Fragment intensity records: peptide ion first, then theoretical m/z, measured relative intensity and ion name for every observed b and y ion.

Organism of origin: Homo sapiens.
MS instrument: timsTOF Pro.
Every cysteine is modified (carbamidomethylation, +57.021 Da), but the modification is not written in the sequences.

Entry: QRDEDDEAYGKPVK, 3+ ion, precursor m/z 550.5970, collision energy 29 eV
343.234 (56) y3;
380.149 (68) b6++;
381.729 (68) y7++;
400.194 (38) b3;
471.329 (37) y4;
528.350 (27) y5;
529.237 (57) b4;
561.720 (51) b9++;
644.263 (35) b5;
691.414 (44) y6;
702.805 (35) b12++;
759.290 (33) b6;
762.451 (85) y7;
888.333 (100) b7;
959.370 (19) b8;
1122.433 (30) b9;
1179.455 (16) b10;
1307.550 (36) b11

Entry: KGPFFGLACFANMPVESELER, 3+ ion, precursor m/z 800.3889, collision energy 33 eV
479.746 (79) y8++;
563.281 (61) b10++;
598.800 (100) b11++;
633.320 (43) y5;
721.341 (86) b13++;
747.419 (36) b7;
762.363 (69) y6;
818.456 (39) b8;
958.484 (55) y8;
978.487 (45) b9;
1058.995 (70) y18++;
1089.525 (42) y9;
1196.592 (63) b11

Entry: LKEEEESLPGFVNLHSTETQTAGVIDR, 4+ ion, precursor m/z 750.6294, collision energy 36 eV
371.229 (66) b3;
403.230 (6) y3;
500.271 (58) b4;
559.320 (98) y5;
731.405 (56) y7;
758.357 (47) b6;
845.389 (100) b7;
859.463 (58) y8;
905.455 (82) b16++;
958.473 (81) b8;
1055.526 (65) b9;
1112.547 (14) b10

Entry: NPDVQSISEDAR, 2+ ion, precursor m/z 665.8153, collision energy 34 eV
327.130 (72) b3;
426.198 (51) b4;
577.258 (88) y5;
690.342 (85) y6;
777.374 (77) y7;
905.432 (72) y8;
1004.501 (40) y9;
1119.528 (100) y10

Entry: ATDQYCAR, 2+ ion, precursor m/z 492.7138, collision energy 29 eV
406.187 (100) y3;
569.250 (76) y4;
697.309 (54) y5;
812.336 (79) y6;
913.383 (44) y7

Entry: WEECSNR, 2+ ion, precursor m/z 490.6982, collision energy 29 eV
289.162 (36) y2;
376.194 (51) y3;
445.172 (16) b3;
536.225 (35) y4;
665.267 (68) y5;
794.310 (100) y6

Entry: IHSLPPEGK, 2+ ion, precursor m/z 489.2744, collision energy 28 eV
251.150 (79) b2;
338.182 (68) b3;
430.230 (82) y4;
451.266 (38) b4;
527.282 (100) y5;
548.319 (21) b5;
640.366 (94) y6;
727.398 (92) y7;
864.457 (40) y8